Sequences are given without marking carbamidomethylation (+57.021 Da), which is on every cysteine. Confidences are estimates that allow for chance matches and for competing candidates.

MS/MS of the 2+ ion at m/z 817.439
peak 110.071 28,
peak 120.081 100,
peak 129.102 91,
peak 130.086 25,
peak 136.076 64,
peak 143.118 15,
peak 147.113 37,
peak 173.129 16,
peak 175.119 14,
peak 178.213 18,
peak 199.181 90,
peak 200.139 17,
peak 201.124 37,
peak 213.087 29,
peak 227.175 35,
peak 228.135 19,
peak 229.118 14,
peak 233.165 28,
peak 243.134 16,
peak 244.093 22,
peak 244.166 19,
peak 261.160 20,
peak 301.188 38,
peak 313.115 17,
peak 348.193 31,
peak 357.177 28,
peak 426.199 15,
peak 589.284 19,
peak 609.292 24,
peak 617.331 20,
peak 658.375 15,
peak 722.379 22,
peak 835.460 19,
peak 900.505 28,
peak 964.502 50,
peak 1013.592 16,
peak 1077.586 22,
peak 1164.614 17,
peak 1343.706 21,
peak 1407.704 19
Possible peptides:
- LIENSIELIM[+15.9949]ESVK (near certain)
Mods: oxidation on M10 | Calculated monoisotopic mass: 1632.8644 Da | Matched intensity: 48% | Observed mass: 1632.863 Da | Order taken from the database: E3-N4, M10-V13
Peak identities: 129.102 is y1-H2O, 130.086 is y1-NH3, 147.113 is y1, 199.181 is a2, 227.175 is b2, 357.177 is int IEN, 609.292 is y5, 658.375 is y6-CH4SO, 722.379 is y6, 835.460 is y7, 900.505 is y8-CH4SO, 964.502 is y8, 1013.592 is y9-CH4SO, 1077.586 is y9, 1164.614 is y10, 1343.706 is y12-CH4SO, 1407.704 is y12

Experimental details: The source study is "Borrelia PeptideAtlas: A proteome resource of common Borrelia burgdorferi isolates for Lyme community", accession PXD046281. Sampled organism(s): Borreliella burgdorferi. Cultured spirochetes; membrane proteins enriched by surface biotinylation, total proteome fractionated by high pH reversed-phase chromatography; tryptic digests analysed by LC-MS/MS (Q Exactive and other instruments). Conditions of this sample: run type: fraction series; strain: B31-5A4; extract: total proteome, high pH reversed-phase fractionation; fraction: fraction 6.